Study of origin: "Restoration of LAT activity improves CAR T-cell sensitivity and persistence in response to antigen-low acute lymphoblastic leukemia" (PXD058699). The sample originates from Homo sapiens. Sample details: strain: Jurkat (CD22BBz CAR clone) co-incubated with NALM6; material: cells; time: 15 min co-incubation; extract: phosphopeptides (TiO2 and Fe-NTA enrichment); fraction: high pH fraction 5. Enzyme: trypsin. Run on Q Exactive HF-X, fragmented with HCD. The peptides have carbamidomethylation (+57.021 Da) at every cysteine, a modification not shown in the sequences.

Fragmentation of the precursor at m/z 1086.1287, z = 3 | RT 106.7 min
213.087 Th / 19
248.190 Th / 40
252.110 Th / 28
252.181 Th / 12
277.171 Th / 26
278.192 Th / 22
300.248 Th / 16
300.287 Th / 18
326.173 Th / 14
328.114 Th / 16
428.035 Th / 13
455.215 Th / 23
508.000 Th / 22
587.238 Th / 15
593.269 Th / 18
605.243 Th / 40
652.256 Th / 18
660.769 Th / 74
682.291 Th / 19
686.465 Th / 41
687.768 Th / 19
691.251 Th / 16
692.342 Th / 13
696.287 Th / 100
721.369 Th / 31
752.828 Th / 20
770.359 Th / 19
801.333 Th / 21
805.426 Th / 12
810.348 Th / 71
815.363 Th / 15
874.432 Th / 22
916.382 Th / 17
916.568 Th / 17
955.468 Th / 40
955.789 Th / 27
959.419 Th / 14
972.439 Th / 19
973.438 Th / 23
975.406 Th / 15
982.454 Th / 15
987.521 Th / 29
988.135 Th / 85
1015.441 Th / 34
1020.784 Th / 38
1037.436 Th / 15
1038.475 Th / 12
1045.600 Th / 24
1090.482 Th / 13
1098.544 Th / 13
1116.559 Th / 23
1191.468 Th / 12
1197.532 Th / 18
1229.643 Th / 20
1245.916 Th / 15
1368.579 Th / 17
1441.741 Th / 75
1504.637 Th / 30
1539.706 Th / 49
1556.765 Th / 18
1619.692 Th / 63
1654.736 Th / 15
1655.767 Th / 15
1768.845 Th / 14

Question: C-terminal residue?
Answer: Lysine, K.

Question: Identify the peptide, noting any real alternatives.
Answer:
1. NHSEHPLCSEEALDPDIELS[Phospho]LVS[Phospho]EEDK[Label:2H(4)] (prob. 0.99)

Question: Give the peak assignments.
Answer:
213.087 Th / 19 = int. DP
248.190 Th / 40 = ?
252.110 Th / 28 = b_2
252.181 Th / 12 = ?
277.171 Th / 26 = ?
278.192 Th / 22 = ?
300.248 Th / 16 = ?
300.287 Th / 18 = ?
326.173 Th / 14 = int. LDP
328.114 Th / 16 = int. DPD
428.035 Th / 13 = ?
455.215 Th / 23 = int. PDIE
508.000 Th / 22 = ?
587.238 Th / 15 = b_5-H2O
593.269 Th / 18 = y_5-H3PO4
605.243 Th / 40 = b_5
652.256 Th / 18 = b_11-NH3++
660.769 Th / 74 = b_11++
682.291 Th / 19 = ?
686.465 Th / 41 = ?
687.768 Th / 19 = b_12-NH3++
691.251 Th / 16 = y_5
692.342 Th / 13 = y_6-H3PO4
696.287 Th / 100 = b_12++
721.369 Th / 31 = ?
752.828 Th / 20 = b_13++
770.359 Th / 19 = y_13-H3PO4++
801.333 Th / 21 = b_14-H2O++
805.426 Th / 12 = y_7-H3PO4
810.348 Th / 71 = b_14++
815.363 Th / 15 = b_7
874.432 Th / 22 = ?
916.382 Th / 17 = b_16++
916.568 Th / 17 = ?
955.468 Th / 40 = ?
955.789 Th / 27 = ?
959.419 Th / 14 = ?
972.439 Th / 19 = y_8-H3PO4
973.438 Th / 23 = ?
975.406 Th / 15 = b_8
982.454 Th / 15 = ?
987.521 Th / 29 = ?
988.135 Th / 85 = ?
1015.441 Th / 34 = ?
1020.784 Th / 38 = ?
1037.436 Th / 15 = b_18++
1038.475 Th / 12 = ?
1045.600 Th / 24 = ?
1090.482 Th / 13 = ?
1098.544 Th / 13 = ?
1116.559 Th / 23 = ?
1191.468 Th / 12 = b_10
1197.532 Th / 18 = ?
1229.643 Th / 20 = ?
1245.916 Th / 15 = ?
1368.579 Th / 17 = ?
1441.741 Th / 75 = ?
1504.637 Th / 30 = b_13
1539.706 Th / 49 = y_13-H3PO4
1556.765 Th / 18 = ?
1619.692 Th / 63 = b_14
1654.736 Th / 15 = y_14-H3PO4
1655.767 Th / 15 = ?
1768.845 Th / 14 = ?

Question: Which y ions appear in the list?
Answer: y5.

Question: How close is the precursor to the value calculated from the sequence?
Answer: That is an error of +4.2 ppm, since the calculated m/z is 1086.1241.